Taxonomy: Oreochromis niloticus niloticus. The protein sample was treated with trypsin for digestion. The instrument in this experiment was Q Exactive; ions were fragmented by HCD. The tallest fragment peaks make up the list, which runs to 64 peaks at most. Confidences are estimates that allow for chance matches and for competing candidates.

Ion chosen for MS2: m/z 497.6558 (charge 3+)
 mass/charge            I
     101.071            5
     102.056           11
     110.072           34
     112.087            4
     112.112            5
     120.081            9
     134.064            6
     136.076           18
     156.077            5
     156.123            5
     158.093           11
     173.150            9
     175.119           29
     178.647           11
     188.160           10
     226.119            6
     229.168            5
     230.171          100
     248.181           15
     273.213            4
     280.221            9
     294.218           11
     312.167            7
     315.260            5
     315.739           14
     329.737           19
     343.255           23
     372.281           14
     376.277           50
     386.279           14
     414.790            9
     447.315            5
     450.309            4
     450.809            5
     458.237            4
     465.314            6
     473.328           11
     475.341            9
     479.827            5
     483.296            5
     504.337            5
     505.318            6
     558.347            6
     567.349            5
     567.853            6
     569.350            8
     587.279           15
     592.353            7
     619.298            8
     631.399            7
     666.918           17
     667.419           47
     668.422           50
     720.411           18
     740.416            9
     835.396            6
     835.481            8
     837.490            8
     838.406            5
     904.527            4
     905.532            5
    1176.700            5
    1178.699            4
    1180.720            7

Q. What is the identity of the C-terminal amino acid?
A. K (lysine).

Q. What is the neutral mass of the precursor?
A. The m/z less the proton mass (1.00728), all multiplied by 3, is 1489.946 Da.

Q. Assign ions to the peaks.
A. 376.28 = y1 +K(tmt) | 505.32 = y2 +E | 592.35 = y3 +S | 720.41 = y5 +GA | 904.53 = y7 +AI | 294.22 = b1(2+) +(tmt)-K(tmt) | 329.74 = b2(2+) +A | 386.28 = b3(2+) +I | 414.79 = b4(2+) +G | 450.31 = b5(2+) +A | 558.35 = b7(2+) +SE | 102.06 = immonium E | 230.17 = whole tag | 450.81 = b5(2+) 13C | 905.53 = y7 13C

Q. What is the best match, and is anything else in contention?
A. (tmt)-K(tmt)AIGASEK(tmt)
Estimated probability: 99%